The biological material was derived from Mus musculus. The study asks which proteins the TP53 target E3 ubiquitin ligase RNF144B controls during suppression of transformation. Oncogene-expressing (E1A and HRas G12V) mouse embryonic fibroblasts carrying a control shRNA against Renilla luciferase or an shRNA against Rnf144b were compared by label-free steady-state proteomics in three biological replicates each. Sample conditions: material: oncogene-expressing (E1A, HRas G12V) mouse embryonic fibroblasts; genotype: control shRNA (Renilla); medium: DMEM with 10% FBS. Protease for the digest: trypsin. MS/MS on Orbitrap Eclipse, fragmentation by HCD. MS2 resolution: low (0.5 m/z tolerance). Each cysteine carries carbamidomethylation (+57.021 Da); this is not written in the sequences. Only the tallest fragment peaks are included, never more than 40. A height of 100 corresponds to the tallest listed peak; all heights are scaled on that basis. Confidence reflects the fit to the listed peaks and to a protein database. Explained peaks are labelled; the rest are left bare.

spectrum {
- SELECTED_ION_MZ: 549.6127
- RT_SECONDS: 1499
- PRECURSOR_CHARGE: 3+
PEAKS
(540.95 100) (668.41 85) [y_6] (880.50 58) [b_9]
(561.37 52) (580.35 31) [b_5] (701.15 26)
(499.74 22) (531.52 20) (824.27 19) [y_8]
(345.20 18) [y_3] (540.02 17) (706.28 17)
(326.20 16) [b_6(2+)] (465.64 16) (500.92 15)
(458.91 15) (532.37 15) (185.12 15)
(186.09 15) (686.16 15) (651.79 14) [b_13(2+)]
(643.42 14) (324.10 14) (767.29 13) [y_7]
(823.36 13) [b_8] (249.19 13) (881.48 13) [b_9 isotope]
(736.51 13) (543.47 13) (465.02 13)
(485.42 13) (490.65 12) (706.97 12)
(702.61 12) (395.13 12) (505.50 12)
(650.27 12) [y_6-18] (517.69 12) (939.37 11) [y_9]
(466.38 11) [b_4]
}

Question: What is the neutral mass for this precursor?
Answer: The neutral mass is 1645.816 Da, from (m/z − 1.00728) × 3.

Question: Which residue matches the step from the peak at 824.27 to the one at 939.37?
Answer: The match is aspartate (D): gap 115.10, residue mass 115.03.

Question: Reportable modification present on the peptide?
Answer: No, nothing to report.

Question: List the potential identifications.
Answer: RPVINAGDGVGEHPTQ
Probability correct: 0.99

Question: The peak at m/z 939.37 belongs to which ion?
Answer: The annotation at m/z 939.37 is y_9, which stands for the last 9 residues (DGVGEHPTQ), charge 1+.

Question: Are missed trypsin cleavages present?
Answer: None.